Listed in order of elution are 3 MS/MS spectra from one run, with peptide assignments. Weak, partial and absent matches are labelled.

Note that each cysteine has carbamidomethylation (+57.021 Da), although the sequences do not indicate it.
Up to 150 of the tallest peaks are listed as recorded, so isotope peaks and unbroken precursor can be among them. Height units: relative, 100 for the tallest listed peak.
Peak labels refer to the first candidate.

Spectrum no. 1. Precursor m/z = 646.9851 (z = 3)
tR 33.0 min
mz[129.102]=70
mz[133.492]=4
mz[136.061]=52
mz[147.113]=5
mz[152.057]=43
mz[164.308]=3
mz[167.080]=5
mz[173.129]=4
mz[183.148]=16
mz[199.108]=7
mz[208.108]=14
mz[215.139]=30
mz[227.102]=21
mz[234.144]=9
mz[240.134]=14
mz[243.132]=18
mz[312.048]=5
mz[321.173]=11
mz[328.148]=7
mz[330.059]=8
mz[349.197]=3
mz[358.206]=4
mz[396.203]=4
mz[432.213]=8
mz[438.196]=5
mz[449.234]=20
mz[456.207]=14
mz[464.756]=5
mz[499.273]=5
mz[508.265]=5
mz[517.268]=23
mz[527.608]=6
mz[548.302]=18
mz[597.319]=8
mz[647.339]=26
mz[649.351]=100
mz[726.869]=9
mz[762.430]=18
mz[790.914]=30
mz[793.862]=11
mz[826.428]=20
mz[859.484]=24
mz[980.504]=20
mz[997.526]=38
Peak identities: y6 (649.351) | y1-H2O (129.102) | a2 (215.139) | y8 (859.484) | PE internal (227.102) | b7 (826.428) | y4 (449.234) | y5 (548.302) | y7 (762.430) | b2 (243.132) | PETQ internal (456.207) | y3 (321.173) | y2 (234.144) | b5 (597.319) | y4-NH3 (432.213) | PET internal (328.148) | PE-CO internal (199.108) | y9-H3PO4²⁺ (464.756) | y10-H3PO4²⁺ (508.265) | y1 (147.113)
Peptide call: LEKPETQSS[Phospho]PITVQSSK [95%]
Bonds covered: 11 of 16
Order taken from the database: L1-E2, K3-E5, T6-Q7, S8-S9

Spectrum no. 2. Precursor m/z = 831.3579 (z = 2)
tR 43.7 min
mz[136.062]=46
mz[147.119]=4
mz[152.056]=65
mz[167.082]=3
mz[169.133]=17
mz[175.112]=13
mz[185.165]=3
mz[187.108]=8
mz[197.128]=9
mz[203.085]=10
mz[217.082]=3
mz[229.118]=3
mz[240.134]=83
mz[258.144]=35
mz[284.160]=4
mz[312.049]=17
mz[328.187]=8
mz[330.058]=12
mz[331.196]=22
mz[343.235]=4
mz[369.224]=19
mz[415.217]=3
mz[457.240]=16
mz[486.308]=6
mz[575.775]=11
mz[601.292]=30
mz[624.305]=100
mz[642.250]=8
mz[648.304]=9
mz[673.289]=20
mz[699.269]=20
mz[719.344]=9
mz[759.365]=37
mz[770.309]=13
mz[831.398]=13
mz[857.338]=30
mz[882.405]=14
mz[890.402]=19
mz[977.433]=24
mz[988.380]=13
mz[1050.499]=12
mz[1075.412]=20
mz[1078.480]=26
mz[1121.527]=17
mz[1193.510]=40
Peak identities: b3-H2O (240.134) | y13-H3PO4 (1193.510) | y9-H3PO4 (759.365) | b3 (258.144) | y7-H3PO4 (601.292) | y9 (857.338) | y12-H3PO4 (1078.480) | y11-H3PO4 (977.433) | y3 (331.196) | y7 (699.269) | y11 (1075.412) | y10-H3PO4 (890.402) | y5-H3PO4 (457.240) | y10 (988.380) | y8 (770.309) | VLD internal (328.187) | y6 (642.250) | SV internal (187.108) | LD internal (229.118) | DT internal (217.082) | SVLD internal (415.217)
Peptide call: ASVLDTSMSAGSGS[Phospho]PSK [95%]
Bonds covered: 8 of 16
Order taken from the database: A1-V3, L4-T6, S12-S14, P15-K17

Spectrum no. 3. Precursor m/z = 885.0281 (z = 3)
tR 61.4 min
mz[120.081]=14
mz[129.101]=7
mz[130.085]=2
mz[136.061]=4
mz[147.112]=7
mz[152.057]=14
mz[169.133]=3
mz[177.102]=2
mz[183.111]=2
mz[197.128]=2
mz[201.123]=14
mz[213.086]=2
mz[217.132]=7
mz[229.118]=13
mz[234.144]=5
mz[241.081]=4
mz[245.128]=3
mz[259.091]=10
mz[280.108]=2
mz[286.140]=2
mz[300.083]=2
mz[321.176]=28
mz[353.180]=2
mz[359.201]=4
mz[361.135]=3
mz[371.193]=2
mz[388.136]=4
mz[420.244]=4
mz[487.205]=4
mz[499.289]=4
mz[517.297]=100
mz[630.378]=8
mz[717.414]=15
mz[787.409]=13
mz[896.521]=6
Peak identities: y5 (517.297) | y3 (321.176) | y7 (717.414) | imm. F (120.081) | a2 (201.123) | b2 (229.118) | EE internal (259.091) | y6 (630.378) | y1-H2O (129.101) | y1 (147.112) | PF-CO internal (217.132) | y2 (234.144) | EE-H2O internal (241.081) | y5-H2O (499.289) | b4 (487.205) | y4 (420.244) | EEE internal (388.136) | PF internal (245.128) | PV-CO internal (169.133) | STGD internal (361.135) | PVSS internal (371.193) | y1-NH3 (130.085) | DP internal (213.086) | PV internal (197.128)
Peptide call: VEEESTGDPFGFDS[Phospho]DDESLPVSSK [55%] or VEEES[Phospho]TGDPFGFDSDDESLPVSSK [15%] or VEEEST[Phospho]GDPFGFDSDDESLPVSSK [15%]

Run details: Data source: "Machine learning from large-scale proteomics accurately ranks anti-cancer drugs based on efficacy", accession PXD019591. The sample is from Homo sapiens. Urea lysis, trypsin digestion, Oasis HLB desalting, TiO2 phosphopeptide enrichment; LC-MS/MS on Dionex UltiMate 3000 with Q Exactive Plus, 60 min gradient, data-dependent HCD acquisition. Sample conditions: material: cancer cell line. Cleaved with trypsin. The data come from Q Exactive Plus.